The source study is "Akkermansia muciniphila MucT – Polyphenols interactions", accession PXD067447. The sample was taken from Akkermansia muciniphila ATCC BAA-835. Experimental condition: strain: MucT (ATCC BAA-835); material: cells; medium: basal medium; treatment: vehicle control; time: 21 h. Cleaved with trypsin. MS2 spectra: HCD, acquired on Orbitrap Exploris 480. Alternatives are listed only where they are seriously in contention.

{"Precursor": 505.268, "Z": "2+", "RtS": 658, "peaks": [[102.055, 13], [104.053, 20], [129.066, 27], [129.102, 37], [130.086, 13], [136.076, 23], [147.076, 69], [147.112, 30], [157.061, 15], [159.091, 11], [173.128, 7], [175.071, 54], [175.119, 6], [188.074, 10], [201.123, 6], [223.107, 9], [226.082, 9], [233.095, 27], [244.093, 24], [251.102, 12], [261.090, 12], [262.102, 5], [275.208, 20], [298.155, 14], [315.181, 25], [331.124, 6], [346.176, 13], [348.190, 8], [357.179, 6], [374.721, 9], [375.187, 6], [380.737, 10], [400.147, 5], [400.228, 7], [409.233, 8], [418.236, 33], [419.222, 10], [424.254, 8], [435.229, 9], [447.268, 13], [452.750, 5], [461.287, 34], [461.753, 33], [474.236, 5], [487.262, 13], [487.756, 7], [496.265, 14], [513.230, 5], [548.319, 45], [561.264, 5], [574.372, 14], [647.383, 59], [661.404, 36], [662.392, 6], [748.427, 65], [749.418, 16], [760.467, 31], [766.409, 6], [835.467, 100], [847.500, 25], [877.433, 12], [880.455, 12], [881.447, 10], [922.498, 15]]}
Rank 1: SSSSSIWKK - 99%
Mods: none | Share of listed intensity explained: 52% | Bond coverage: 8 of 8 | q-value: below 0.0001 | Protein match: Uncharacterized protein (Amuc_1144, B2UR85) | Residues: 45-53 | Observed mass: 1008.521 Da
Assigned peaks: y_1+ at 147.112, y_2+ at 275.208, y_3+ at 461.287, y_4+ at 574.372, y_5+ at 661.404, y_6++ at 374.721, y_7+ at 835.467, y_7++ at 418.236, y_8+ at 922.498, y_8++ at 461.753, b_2+ at 175.071, b_3+ at 262.102, y_1-H2O+ at 129.102, y_1-NH3+ at 130.086, y_7-H2O++ at 409.233, y_8-H2O++ at 452.750, b_2-H2O+ at 157.061, b_3-H2O+ at 244.093, b_4-H2O+ at 331.124, a_2+ at 147.076, prec-H2O++ at 496.265, internal-SI-CO at 173.128, internal-SI at 201.123, internal-WK at 315.181, internal-SSSI at 375.187, internal-SSIW at 474.236, Imm-W at 159.091